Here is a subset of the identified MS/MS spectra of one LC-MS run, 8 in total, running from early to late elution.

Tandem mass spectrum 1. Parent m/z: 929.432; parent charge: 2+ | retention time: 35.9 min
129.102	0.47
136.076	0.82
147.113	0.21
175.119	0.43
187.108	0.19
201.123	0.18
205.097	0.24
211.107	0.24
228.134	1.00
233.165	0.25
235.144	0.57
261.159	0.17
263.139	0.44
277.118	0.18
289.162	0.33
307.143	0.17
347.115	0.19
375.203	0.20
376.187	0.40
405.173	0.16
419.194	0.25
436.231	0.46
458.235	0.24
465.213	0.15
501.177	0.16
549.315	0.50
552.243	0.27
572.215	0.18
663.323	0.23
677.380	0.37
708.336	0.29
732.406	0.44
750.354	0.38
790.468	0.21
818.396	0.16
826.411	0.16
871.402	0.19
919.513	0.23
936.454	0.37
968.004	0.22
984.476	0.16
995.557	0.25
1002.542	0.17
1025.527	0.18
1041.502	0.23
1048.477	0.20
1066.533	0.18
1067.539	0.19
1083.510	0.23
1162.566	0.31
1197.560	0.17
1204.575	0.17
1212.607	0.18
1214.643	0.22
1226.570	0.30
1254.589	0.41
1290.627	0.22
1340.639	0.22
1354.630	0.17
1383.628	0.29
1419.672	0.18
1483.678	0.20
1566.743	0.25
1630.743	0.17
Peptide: VQFEQC[Carbamidomethyl]M[Oxidation]ELQLFNR (99%)
Mods: carbamidomethylation on C6 and oxidation on M7
Share of listed intensity explained: 37%
Backbone bonds with an ion: 12 of 13
Neutral mass: 1856.849 Da
Order taken from the database: V1-Q2
Fragment matches:
129.102	0.47 = unassigned
136.076	0.82 = unassigned
147.113	0.21 = unassigned
175.119	0.43 = y1
187.108	0.19 = unassigned
201.123	0.18 = unassigned
205.097	0.24 = unassigned
211.107	0.24 = b2-17
228.134	1.00 = b2
233.165	0.25 = unassigned
235.144	0.57 = unassigned
261.159	0.17 = unassigned
263.139	0.44 = unassigned
277.118	0.18 = unassigned
289.162	0.33 = y2
307.143	0.17 = unassigned
347.115	0.19 = unassigned
375.203	0.20 = b3
376.187	0.40 = unassigned
405.173	0.16 = unassigned
419.194	0.25 = unassigned
436.231	0.46 = y3
458.235	0.24 = unassigned
465.213	0.15 = unassigned
501.177	0.16 = unassigned
549.315	0.50 = y4
552.243	0.27 = unassigned
572.215	0.18 = unassigned
663.323	0.23 = unassigned
677.380	0.37 = y5
708.336	0.29 = unassigned
732.406	0.44 = unassigned
750.354	0.38 = unassigned
790.468	0.21 = y6
818.396	0.16 = unassigned
826.411	0.16 = unassigned
871.402	0.19 = y13-17^2
919.513	0.23 = y7
936.454	0.37 = unassigned
968.004	0.22 = unassigned
984.476	0.16 = unassigned
995.557	0.25 = unassigned
1002.542	0.17 = y8-64
1025.527	0.18 = unassigned
1041.502	0.23 = unassigned
1048.477	0.20 = unassigned
1066.533	0.18 = y8
1067.539	0.19 = y8 iso1
1083.510	0.23 = unassigned
1162.566	0.31 = y9-64
1197.560	0.17 = unassigned
1204.575	0.17 = unassigned
1212.607	0.18 = unassigned
1214.643	0.22 = unassigned
1226.570	0.30 = y9
1254.589	0.41 = unassigned
1290.627	0.22 = y10-64
1340.639	0.22 = unassigned
1354.630	0.17 = y10
1383.628	0.29 = unassigned
1419.672	0.18 = y11-64
1483.678	0.20 = y11
1566.743	0.25 = y12-64
1630.743	0.17 = y12

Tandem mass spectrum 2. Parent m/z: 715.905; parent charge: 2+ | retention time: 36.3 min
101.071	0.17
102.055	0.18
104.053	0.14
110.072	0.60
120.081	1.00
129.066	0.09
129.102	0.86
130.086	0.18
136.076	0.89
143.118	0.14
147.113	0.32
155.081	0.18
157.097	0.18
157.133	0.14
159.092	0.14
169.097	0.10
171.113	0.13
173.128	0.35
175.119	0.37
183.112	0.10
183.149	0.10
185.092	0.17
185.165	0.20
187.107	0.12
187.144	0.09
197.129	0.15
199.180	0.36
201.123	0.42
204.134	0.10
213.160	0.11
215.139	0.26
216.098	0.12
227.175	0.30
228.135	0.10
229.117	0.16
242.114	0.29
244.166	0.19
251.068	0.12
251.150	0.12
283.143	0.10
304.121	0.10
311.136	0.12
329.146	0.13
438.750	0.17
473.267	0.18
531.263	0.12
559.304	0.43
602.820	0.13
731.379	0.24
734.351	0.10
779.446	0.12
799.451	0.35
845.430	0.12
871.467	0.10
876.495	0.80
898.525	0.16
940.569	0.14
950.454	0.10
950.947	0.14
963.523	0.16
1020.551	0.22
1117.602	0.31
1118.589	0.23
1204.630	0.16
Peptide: LLSPGSPSGSFLIR (99%)
Mods: none
Share of listed intensity explained: 34%
Backbone bonds with an ion: 7 of 13
Neutral mass: 1429.795 Da
Order taken from the database: S8-I13
Fragment matches:
101.071	0.17 = unassigned
102.055	0.18 = unassigned
104.053	0.14 = unassigned
110.072	0.60 = unassigned
120.081	1.00 = imm(F)
129.066	0.09 = unassigned
129.102	0.86 = unassigned
130.086	0.18 = unassigned
136.076	0.89 = unassigned
143.118	0.14 = unassigned
147.113	0.32 = unassigned
155.081	0.18 = unassigned
157.097	0.18 = unassigned
157.133	0.14 = unassigned
159.092	0.14 = unassigned
169.097	0.10 = unassigned
171.113	0.13 = unassigned
173.128	0.35 = unassigned
175.119	0.37 = y1
183.112	0.10 = unassigned
183.149	0.10 = unassigned
185.092	0.17 = unassigned
185.165	0.20 = unassigned
187.107	0.12 = unassigned
187.144	0.09 = unassigned
197.129	0.15 = unassigned
199.180	0.36 = a2
201.123	0.42 = unassigned
204.134	0.10 = unassigned
213.160	0.11 = unassigned
215.139	0.26 = unassigned
216.098	0.12 = unassigned
227.175	0.30 = b2
228.135	0.10 = unassigned
229.117	0.16 = unassigned
242.114	0.29 = SPG internal
244.166	0.19 = unassigned
251.068	0.12 = unassigned
251.150	0.12 = unassigned
283.143	0.10 = unassigned
304.121	0.10 = unassigned
311.136	0.12 = unassigned
329.146	0.13 = SPGS internal
438.750	0.17 = y8^2
473.267	0.18 = unassigned
531.263	0.12 = unassigned
559.304	0.43 = y11^2
602.820	0.13 = y12^2
731.379	0.24 = unassigned
734.351	0.10 = unassigned
779.446	0.12 = y7
799.451	0.35 = unassigned
845.430	0.12 = unassigned
871.467	0.10 = unassigned
876.495	0.80 = y8
898.525	0.16 = unassigned
940.569	0.14 = unassigned
950.454	0.10 = unassigned
950.947	0.14 = unassigned
963.523	0.16 = y9
1020.551	0.22 = y10
1117.602	0.31 = y11
1118.589	0.23 = unassigned
1204.630	0.16 = y12

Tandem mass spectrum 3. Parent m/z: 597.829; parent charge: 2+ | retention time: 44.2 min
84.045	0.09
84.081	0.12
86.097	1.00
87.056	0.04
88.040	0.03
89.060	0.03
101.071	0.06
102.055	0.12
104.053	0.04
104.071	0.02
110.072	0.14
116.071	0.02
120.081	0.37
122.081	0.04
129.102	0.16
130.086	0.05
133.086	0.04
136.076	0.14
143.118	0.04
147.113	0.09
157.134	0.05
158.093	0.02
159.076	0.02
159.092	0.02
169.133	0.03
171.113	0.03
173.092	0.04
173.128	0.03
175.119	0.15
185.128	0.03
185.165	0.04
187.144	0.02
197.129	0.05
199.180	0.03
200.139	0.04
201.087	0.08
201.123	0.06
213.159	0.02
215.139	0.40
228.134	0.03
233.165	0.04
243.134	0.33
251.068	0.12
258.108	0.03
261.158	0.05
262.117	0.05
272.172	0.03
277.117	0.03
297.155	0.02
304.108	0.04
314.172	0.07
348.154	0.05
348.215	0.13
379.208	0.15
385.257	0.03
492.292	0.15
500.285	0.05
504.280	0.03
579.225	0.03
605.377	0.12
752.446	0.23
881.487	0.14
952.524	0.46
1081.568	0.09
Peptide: LEAEFLLGFR (99%)
Mods: none
Share of listed intensity explained: 67%
Backbone bonds with an ion: 8 of 9
Neutral mass: 1193.643 Da
Order taken from the database: G8-F9
Fragment matches:
84.045	0.09 = imm(E-18)
84.081	0.12 = unassigned
86.097	1.00 = imm(L/I)
87.056	0.04 = unassigned
88.040	0.03 = unassigned
89.060	0.03 = unassigned
101.071	0.06 = unassigned
102.055	0.12 = imm(E)
104.053	0.04 = unassigned
104.071	0.02 = unassigned
110.072	0.14 = unassigned
116.071	0.02 = unassigned
120.081	0.37 = imm(F)
122.081	0.04 = unassigned
129.102	0.16 = unassigned
130.086	0.05 = unassigned
133.086	0.04 = unassigned
136.076	0.14 = unassigned
143.118	0.04 = LG-28 internal
147.113	0.09 = unassigned
157.134	0.05 = unassigned
158.093	0.02 = y1-17
159.076	0.02 = unassigned
159.092	0.02 = unassigned
169.133	0.03 = unassigned
171.113	0.03 = LG internal
173.092	0.04 = EA-28 internal
173.128	0.03 = unassigned
175.119	0.15 = y1
185.128	0.03 = unassigned
185.165	0.04 = unassigned
187.144	0.02 = unassigned
197.129	0.05 = unassigned
199.180	0.03 = unassigned
200.139	0.04 = unassigned
201.087	0.08 = EA internal
201.123	0.06 = unassigned
213.159	0.02 = unassigned
215.139	0.40 = a2
228.134	0.03 = unassigned
233.165	0.04 = FL-28 internal
243.134	0.33 = b2
251.068	0.12 = unassigned
258.108	0.03 = unassigned
261.158	0.05 = FL internal
262.117	0.05 = unassigned
272.172	0.03 = unassigned
277.117	0.03 = EF internal
297.155	0.02 = unassigned
304.108	0.04 = unassigned
314.172	0.07 = b3
348.154	0.05 = AEF internal
348.215	0.13 = unassigned
379.208	0.15 = y3
385.257	0.03 = unassigned
492.292	0.15 = y4
500.285	0.05 = unassigned
504.280	0.03 = unassigned
579.225	0.03 = unassigned
605.377	0.12 = y5
752.446	0.23 = y6
881.487	0.14 = y7
952.524	0.46 = y8
1081.568	0.09 = y9

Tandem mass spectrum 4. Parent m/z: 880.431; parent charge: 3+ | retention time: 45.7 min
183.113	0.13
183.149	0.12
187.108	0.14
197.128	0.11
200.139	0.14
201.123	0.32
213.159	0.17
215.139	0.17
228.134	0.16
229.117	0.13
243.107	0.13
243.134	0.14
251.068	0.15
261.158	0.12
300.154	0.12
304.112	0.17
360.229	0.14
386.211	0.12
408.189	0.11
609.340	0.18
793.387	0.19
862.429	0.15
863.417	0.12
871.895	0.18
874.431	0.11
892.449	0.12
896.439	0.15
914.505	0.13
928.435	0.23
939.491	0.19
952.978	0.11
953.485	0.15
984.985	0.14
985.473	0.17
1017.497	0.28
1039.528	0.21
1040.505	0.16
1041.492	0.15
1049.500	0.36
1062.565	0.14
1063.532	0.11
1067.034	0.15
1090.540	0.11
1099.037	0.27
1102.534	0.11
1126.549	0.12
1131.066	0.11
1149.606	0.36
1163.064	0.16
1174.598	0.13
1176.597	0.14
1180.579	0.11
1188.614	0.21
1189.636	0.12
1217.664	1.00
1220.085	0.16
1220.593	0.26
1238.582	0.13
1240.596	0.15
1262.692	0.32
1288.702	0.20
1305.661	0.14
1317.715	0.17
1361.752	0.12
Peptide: SLNGAVELLLGC[Carbamidomethyl]FREEDGQM[Oxidation]KEK (90%)
Mods: carbamidomethylation on C12 and oxidation on M20
Share of listed intensity explained: 34%
Backbone bonds with an ion: 7 of 22
Neutral mass: 2638.271 Da
Order taken from the database: S1-L2, G4-A5, L10-K23
Fragment matches:
183.113	0.13 = b2-18
183.149	0.12 = unassigned
187.108	0.14 = unassigned
197.128	0.11 = unassigned
200.139	0.14 = unassigned
201.123	0.32 = b2
213.159	0.17 = unassigned
215.139	0.17 = unassigned
228.134	0.16 = GAV internal
229.117	0.13 = unassigned
243.107	0.13 = NGA internal
243.134	0.14 = unassigned
251.068	0.15 = unassigned
261.158	0.12 = unassigned
300.154	0.12 = AVE internal
304.112	0.17 = unassigned
360.229	0.14 = unassigned
386.211	0.12 = unassigned
408.189	0.11 = unassigned
609.340	0.18 = unassigned
793.387	0.19 = unassigned
862.429	0.15 = unassigned
863.417	0.12 = unassigned
871.895	0.18 = y14^2
874.431	0.11 = precursor-18^3
892.449	0.12 = unassigned
896.439	0.15 = y15-64^2
914.505	0.13 = unassigned
928.435	0.23 = y15^2
939.491	0.19 = unassigned
952.978	0.11 = y16-64^2
953.485	0.15 = y16-64^2 iso1
984.985	0.14 = y16^2
985.473	0.17 = unassigned
1017.497	0.28 = y17-64^2
1039.528	0.21 = unassigned
1040.505	0.16 = unassigned
1041.492	0.15 = unassigned
1049.500	0.36 = y17^2
1062.565	0.14 = unassigned
1063.532	0.11 = unassigned
1067.034	0.15 = y18-64^2
1090.540	0.11 = unassigned
1099.037	0.27 = y18^2
1102.534	0.11 = unassigned
1126.549	0.12 = unassigned
1131.066	0.11 = y20-64^2
1149.606	0.36 = unassigned
1163.064	0.16 = y20^2
1174.598	0.13 = unassigned
1176.597	0.14 = unassigned
1180.579	0.11 = unassigned
1188.614	0.21 = unassigned
1189.636	0.12 = unassigned
1217.664	1.00 = unassigned
1220.085	0.16 = y21^2
1220.593	0.26 = y21^2 iso1
1238.582	0.13 = b22-17^2
1240.596	0.15 = unassigned
1262.692	0.32 = unassigned
1288.702	0.20 = unassigned
1305.661	0.14 = unassigned
1317.715	0.17 = unassigned
1361.752	0.12 = unassigned

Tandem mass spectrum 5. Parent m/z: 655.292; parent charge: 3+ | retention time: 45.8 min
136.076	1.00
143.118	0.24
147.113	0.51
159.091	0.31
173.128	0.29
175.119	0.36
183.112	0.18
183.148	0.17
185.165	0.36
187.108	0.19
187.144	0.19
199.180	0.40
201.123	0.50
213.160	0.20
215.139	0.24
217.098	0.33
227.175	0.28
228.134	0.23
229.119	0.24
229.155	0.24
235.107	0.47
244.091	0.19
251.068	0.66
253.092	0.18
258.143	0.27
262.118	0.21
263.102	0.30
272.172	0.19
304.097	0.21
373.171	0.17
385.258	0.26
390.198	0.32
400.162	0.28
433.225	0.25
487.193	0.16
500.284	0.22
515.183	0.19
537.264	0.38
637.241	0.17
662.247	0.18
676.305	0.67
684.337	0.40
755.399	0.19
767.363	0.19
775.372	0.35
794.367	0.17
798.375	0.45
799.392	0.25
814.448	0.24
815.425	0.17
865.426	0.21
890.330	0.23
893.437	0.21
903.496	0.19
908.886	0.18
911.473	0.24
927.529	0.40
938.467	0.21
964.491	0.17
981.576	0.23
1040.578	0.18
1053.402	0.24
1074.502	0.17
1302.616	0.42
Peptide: FDFDHPMYLNFFNEK (99%)
Mods: none
Share of listed intensity explained: 34%
Backbone bonds with an ion: 9 of 14
Neutral mass: 1962.854 Da
Order taken from the database: F3-H5, P6-Y8, N13-E14
Fragment matches:
136.076	1.00 = imm(Y)
143.118	0.24 = unassigned
147.113	0.51 = y1
159.091	0.31 = unassigned
173.128	0.29 = unassigned
175.119	0.36 = unassigned
183.112	0.18 = unassigned
183.148	0.17 = unassigned
185.165	0.36 = unassigned
187.108	0.19 = unassigned
187.144	0.19 = unassigned
199.180	0.40 = unassigned
201.123	0.50 = unassigned
213.160	0.20 = unassigned
215.139	0.24 = unassigned
217.098	0.33 = unassigned
227.175	0.28 = unassigned
228.134	0.23 = unassigned
229.119	0.24 = unassigned
229.155	0.24 = unassigned
235.107	0.47 = a2
244.091	0.19 = unassigned
251.068	0.66 = unassigned
253.092	0.18 = unassigned
258.143	0.27 = y2-18
262.118	0.21 = unassigned
263.102	0.30 = b2
272.172	0.19 = unassigned
304.097	0.21 = unassigned
373.171	0.17 = y3-17
385.258	0.26 = unassigned
390.198	0.32 = y3
400.162	0.28 = FDH internal
433.225	0.25 = unassigned
487.193	0.16 = unassigned
500.284	0.22 = unassigned
515.183	0.19 = DFDH internal
537.264	0.38 = y4
637.241	0.17 = unassigned
662.247	0.18 = b5
676.305	0.67 = unassigned
684.337	0.40 = y5
755.399	0.19 = unassigned
767.363	0.19 = unassigned
775.372	0.35 = unassigned
794.367	0.17 = unassigned
798.375	0.45 = y6
799.392	0.25 = unassigned
814.448	0.24 = unassigned
815.425	0.17 = unassigned
865.426	0.21 = unassigned
890.330	0.23 = unassigned
893.437	0.21 = y7-18
903.496	0.19 = unassigned
908.886	0.18 = y14^2
911.473	0.24 = y7
927.529	0.40 = unassigned
938.467	0.21 = unassigned
964.491	0.17 = unassigned
981.576	0.23 = unassigned
1040.578	0.18 = unassigned
1053.402	0.24 = b8
1074.502	0.17 = unassigned
1302.616	0.42 = y10

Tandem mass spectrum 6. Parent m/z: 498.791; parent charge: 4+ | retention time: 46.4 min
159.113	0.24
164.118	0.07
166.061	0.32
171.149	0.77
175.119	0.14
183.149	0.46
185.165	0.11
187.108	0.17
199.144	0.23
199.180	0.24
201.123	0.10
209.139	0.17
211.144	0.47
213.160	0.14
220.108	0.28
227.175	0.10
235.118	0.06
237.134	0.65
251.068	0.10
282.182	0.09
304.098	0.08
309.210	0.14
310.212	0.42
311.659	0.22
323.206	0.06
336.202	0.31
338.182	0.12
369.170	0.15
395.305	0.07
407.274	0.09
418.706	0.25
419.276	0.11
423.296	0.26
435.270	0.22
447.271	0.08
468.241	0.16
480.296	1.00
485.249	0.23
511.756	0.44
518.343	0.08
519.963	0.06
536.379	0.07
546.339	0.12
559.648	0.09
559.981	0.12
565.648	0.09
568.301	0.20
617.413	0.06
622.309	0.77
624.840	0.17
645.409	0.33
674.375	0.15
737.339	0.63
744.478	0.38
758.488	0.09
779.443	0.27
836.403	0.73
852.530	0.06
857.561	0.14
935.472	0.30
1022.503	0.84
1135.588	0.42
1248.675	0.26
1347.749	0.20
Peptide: VVVHPIVLLSVVDHFYR (99%)
Mods: none
Share of listed intensity explained: 82%
Backbone bonds with an ion: 14 of 16
Neutral mass: 1991.135 Da
Order taken from the database: P5-I6
Fragment matches:
159.113	0.24 = SV-28 internal
164.118	0.07 = unassigned
166.061	0.32 = unassigned
171.149	0.77 = a2
175.119	0.14 = y1
183.149	0.46 = PI-28 internal
185.165	0.11 = IV-28 internal
187.108	0.17 = SV internal
199.144	0.23 = b2
199.180	0.24 = LL-28 internal
201.123	0.10 = LS internal
209.139	0.17 = VH-28 internal
211.144	0.47 = PI internal
213.160	0.14 = IV internal
220.108	0.28 = unassigned
227.175	0.10 = LL internal
235.118	0.06 = HP internal
237.134	0.65 = VH internal
251.068	0.10 = unassigned
282.182	0.09 = unassigned
304.098	0.08 = unassigned
309.210	0.14 = unassigned
310.212	0.42 = PIV internal
311.659	0.22 = y4^2
323.206	0.06 = b6^2
336.202	0.31 = VVH internal
338.182	0.12 = y2
369.170	0.15 = y5^2
395.305	0.07 = unassigned
407.274	0.09 = a4
418.706	0.25 = y6^2
419.276	0.11 = unassigned
423.296	0.26 = PIVL internal
435.270	0.22 = b4
447.271	0.08 = VHPI internal
468.241	0.16 = y7^2
480.296	1.00 = unassigned
485.249	0.23 = y3
511.756	0.44 = y8^2
518.343	0.08 = unassigned
519.963	0.06 = y13^3
536.379	0.07 = PIVLL internal
546.339	0.12 = unassigned
559.648	0.09 = unassigned
559.981	0.12 = unassigned
565.648	0.09 = y14^3
568.301	0.20 = y9^2
617.413	0.06 = a6
622.309	0.77 = y4
624.840	0.17 = y10^2
645.409	0.33 = b6
674.375	0.15 = y11^2
737.339	0.63 = y5
744.478	0.38 = b7
758.488	0.09 = unassigned
779.443	0.27 = y13^2
836.403	0.73 = y6
852.530	0.06 = unassigned
857.561	0.14 = b8
935.472	0.30 = y7
1022.503	0.84 = y8
1135.588	0.42 = y9
1248.675	0.26 = y10
1347.749	0.20 = y11

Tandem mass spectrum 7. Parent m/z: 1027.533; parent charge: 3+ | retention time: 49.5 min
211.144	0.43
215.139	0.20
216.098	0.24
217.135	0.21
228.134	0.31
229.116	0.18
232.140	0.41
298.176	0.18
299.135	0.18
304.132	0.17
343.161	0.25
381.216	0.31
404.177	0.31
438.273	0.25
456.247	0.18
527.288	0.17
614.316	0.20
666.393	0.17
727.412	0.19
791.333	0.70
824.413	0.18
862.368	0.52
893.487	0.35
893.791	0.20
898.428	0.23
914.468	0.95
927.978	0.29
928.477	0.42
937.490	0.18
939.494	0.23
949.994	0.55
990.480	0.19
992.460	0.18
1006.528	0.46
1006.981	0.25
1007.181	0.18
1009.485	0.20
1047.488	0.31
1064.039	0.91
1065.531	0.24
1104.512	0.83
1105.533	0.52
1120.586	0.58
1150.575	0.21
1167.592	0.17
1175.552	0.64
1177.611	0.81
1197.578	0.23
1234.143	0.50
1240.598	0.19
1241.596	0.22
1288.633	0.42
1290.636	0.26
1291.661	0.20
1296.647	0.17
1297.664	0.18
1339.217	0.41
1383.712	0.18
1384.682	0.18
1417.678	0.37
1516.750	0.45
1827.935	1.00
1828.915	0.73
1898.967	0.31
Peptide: TSQSPILNIDIAPTIVELAGGKAPESMDGR (99%)
Mods: none
Share of listed intensity explained: 66%
Backbone bonds with an ion: 18 of 29
Neutral mass: 3079.577 Da
Order taken from the database: T1-S4, P5-I6, P13-I15, P24-D28, G29-R30
Fragment matches:
211.144	0.43 = PI internal
215.139	0.20 = TI internal
216.098	0.24 = SQ internal
217.135	0.21 = unassigned
228.134	0.31 = LN internal
229.116	0.18 = unassigned
232.140	0.41 = y2
298.176	0.18 = SPI internal
299.135	0.18 = b3-18
304.132	0.17 = unassigned
343.161	0.25 = NID internal
381.216	0.31 = unassigned
404.177	0.31 = b4
438.273	0.25 = PILN internal
456.247	0.18 = LNID internal
527.288	0.17 = unassigned
614.316	0.20 = b6
666.393	0.17 = unassigned
727.412	0.19 = b7
791.333	0.70 = y7
824.413	0.18 = b8-17
862.368	0.52 = y8
893.487	0.35 = unassigned
893.791	0.20 = unassigned
898.428	0.23 = unassigned
914.468	0.95 = y18^2
927.978	0.29 = unassigned
928.477	0.42 = unassigned
937.490	0.18 = b9-17
939.494	0.23 = unassigned
949.994	0.55 = y19^2
990.480	0.19 = y9
992.460	0.18 = unassigned
1006.528	0.46 = y20^2
1006.981	0.25 = unassigned
1007.181	0.18 = unassigned
1009.485	0.20 = unassigned
1047.488	0.31 = y10
1064.039	0.91 = y21^2
1065.531	0.24 = unassigned
1104.512	0.83 = y11
1105.533	0.52 = unassigned
1120.586	0.58 = y22^2
1150.575	0.21 = unassigned
1167.592	0.17 = unassigned
1175.552	0.64 = y12
1177.611	0.81 = y23^2
1197.578	0.23 = unassigned
1234.143	0.50 = y24^2
1240.598	0.19 = unassigned
1241.596	0.22 = unassigned
1288.633	0.42 = y13
1290.636	0.26 = unassigned
1291.661	0.20 = unassigned
1296.647	0.17 = unassigned
1297.664	0.18 = unassigned
1339.217	0.41 = y26^2
1383.712	0.18 = unassigned
1384.682	0.18 = unassigned
1417.678	0.37 = y14
1516.750	0.45 = y15
1827.935	1.00 = y18
1828.915	0.73 = unassigned
1898.967	0.31 = y19

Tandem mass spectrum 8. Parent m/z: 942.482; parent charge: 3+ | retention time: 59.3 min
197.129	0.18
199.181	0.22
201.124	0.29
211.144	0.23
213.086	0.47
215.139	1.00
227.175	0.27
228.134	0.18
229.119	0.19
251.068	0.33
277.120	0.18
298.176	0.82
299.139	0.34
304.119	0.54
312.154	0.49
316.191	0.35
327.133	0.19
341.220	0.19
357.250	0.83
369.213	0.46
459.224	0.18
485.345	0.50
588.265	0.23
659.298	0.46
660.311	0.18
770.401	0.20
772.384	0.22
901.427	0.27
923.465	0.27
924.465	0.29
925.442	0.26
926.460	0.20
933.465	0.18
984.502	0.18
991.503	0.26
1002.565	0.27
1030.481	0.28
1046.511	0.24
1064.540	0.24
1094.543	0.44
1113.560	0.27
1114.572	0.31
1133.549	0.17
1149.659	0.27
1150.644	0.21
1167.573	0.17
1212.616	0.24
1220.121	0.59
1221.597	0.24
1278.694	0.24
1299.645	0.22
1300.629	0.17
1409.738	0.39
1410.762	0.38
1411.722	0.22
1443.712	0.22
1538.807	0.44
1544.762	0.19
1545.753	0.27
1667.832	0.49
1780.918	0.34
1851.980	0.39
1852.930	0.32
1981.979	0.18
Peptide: TLTAPDVFEALEEMEFEQFIKPLK (99%)
Mods: none
Share of listed intensity explained: 42%
Backbone bonds with an ion: 13 of 23
Neutral mass: 2824.424 Da
Order taken from the database: T1-L2, P5-V7, F8-E9, F16-I20, P22-K24
Fragment matches:
197.129	0.18 = b2-18
199.181	0.22 = unassigned
201.124	0.29 = unassigned
211.144	0.23 = unassigned
213.086	0.47 = unassigned
215.139	1.00 = b2
227.175	0.27 = unassigned
228.134	0.18 = unassigned
229.119	0.19 = unassigned
251.068	0.33 = unassigned
277.120	0.18 = unassigned
298.176	0.82 = b3-18
299.139	0.34 = unassigned
304.119	0.54 = unassigned
312.154	0.49 = PDV internal
316.191	0.35 = b3
327.133	0.19 = unassigned
341.220	0.19 = unassigned
357.250	0.83 = y3
369.213	0.46 = b4-18
459.224	0.18 = PDVF internal
485.345	0.50 = y4
588.265	0.23 = PDVFE internal
659.298	0.46 = unassigned
660.311	0.18 = unassigned
770.401	0.20 = unassigned
772.384	0.22 = unassigned
901.427	0.27 = unassigned
923.465	0.27 = unassigned
924.465	0.29 = unassigned
925.442	0.26 = unassigned
926.460	0.20 = unassigned
933.465	0.18 = unassigned
984.502	0.18 = unassigned
991.503	0.26 = unassigned
1002.565	0.27 = unassigned
1030.481	0.28 = unassigned
1046.511	0.24 = unassigned
1064.540	0.24 = y17^2
1094.543	0.44 = unassigned
1113.560	0.27 = unassigned
1114.572	0.31 = unassigned
1133.549	0.17 = unassigned
1149.659	0.27 = y9
1150.644	0.21 = unassigned
1167.573	0.17 = unassigned
1212.616	0.24 = unassigned
1220.121	0.59 = y20^2
1221.597	0.24 = unassigned
1278.694	0.24 = y10
1299.645	0.22 = unassigned
1300.629	0.17 = unassigned
1409.738	0.39 = y11
1410.762	0.38 = unassigned
1411.722	0.22 = unassigned
1443.712	0.22 = unassigned
1538.807	0.44 = y12
1544.762	0.19 = unassigned
1545.753	0.27 = unassigned
1667.832	0.49 = y13
1780.918	0.34 = y14
1851.980	0.39 = y15
1852.930	0.32 = unassigned
1981.979	0.18 = unassigned

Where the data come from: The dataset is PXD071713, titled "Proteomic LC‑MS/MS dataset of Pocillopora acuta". The sample material stems from Pocillopora acuta. Pools of 10 larvae extracted with TFA and neutralised with Tris, reduced (TCEP), alkylated (chloroacetamide), trypsin-digested and C18-desalted. NanoLC on CSH C18 with a 45 min gradient, Q Exactive HF, positive ESI, Top20 DDA. The sample: material: whole larvae (pool of 10); time: stage 4 settler. enzyme=trypsin. These are HCD spectra acquired on Q Exactive HF.